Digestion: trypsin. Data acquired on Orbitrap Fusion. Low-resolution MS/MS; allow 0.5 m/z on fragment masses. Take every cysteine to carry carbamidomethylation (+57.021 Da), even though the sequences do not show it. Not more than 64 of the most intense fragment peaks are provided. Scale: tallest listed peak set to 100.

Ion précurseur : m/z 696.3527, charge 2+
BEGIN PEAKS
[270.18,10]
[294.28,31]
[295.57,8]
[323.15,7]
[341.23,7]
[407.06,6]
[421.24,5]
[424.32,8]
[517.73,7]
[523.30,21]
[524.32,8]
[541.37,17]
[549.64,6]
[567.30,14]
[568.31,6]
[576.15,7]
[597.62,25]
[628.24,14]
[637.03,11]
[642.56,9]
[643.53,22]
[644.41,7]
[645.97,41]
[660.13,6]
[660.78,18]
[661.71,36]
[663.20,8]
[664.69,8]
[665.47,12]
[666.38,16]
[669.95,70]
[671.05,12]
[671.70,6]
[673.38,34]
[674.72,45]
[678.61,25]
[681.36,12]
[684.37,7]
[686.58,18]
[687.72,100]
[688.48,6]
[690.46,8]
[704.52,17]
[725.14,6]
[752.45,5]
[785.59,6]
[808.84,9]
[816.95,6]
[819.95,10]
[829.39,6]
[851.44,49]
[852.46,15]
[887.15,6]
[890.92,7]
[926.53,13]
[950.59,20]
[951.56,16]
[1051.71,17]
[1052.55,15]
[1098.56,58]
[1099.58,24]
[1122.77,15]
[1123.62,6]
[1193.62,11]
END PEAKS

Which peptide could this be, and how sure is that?
TPAATVFHTGDFK
Confidence: 0.99

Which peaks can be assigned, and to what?
b3 270.18 | y2 294.28 | b4-H2O 323.15 | b4 341.23 | b5-H2O 424.32 | b6-H2O 523.30 | b6-H2O isotope 524.32 | b6 541.37 | y5 567.30 | y5 isotope 568.31 | y11++ 597.62 | y12++ 645.97 | precursor-H2O++ 687.72 | y6 704.52 | y7 851.44 | y7 isotope 852.46 | b9 926.53 | y8 950.59 | y9 1051.71 | b11 1098.56 | b11 isotope 1099.58 | y10 1122.77 | y10 isotope 1123.62 | y11 1193.62

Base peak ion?
m/z 687.72 is due to precursor-H2O++, that is, the whole peptide after loss of water.